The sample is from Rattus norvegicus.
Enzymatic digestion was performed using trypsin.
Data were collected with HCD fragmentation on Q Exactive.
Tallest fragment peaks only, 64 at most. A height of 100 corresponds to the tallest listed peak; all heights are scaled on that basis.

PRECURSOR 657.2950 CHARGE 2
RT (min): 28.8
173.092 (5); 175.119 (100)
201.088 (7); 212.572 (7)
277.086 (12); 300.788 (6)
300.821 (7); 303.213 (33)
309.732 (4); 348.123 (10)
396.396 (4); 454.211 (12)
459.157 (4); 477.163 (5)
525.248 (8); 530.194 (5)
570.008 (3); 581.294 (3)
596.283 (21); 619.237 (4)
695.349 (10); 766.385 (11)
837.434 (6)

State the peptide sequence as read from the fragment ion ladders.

The precursor has m/z 657.2950 and charge 2+, which gives a neutral mass of 1312.575 Da.

y series, C-terminal end first, starting from the mass of water plus a proton (19.018):
y1 175.119: +156.101 = R
y2 303.213: +128.094 = K
y3 454.211: +150.998 = C(+47.98)
y4 525.248: +71.037 = A
y5 596.283: +71.035 = A
y6 695.349: +99.066 = V
y7 766.385: +71.036 = A
y8 837.434: +71.049 = A
Step from the last y ion to MH+: 476.15 = a gap (residues unknown)

The b series is read from the N-terminus and starts from a proton (1.007):
b2 201.088: +200.081 = a gap that fits A + E (order open)
b3 348.123: +147.035 = M(+15.99)
b4 477.163: +129.040 = E
b6 619.237: +142.074 = perhaps A + A

So far the sequence reads [200.081]M(ox)EAAVAAC(triox)KR, with masses in place of the unread parts.

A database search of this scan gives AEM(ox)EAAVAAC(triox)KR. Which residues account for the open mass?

The gap of 200.081 is AE, calculated 200.080.
Whole peptide: calculated 1312.575 Da, measured 1312.575.

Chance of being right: 90%
Peak assignments: 173.092 = a2, 175.119 = y1, 201.088 = b2, 277.086 = internal-EM(ox), 303.213 = y2, 348.123 = b3, 454.211 = y3, 459.157 = b4-H2O, 477.163 = b4, 525.248 = y4, 530.194 = b5-H2O, 596.283 = y5, 619.237 = b6, 695.349 = y6, 766.385 = y7, 837.434 = y8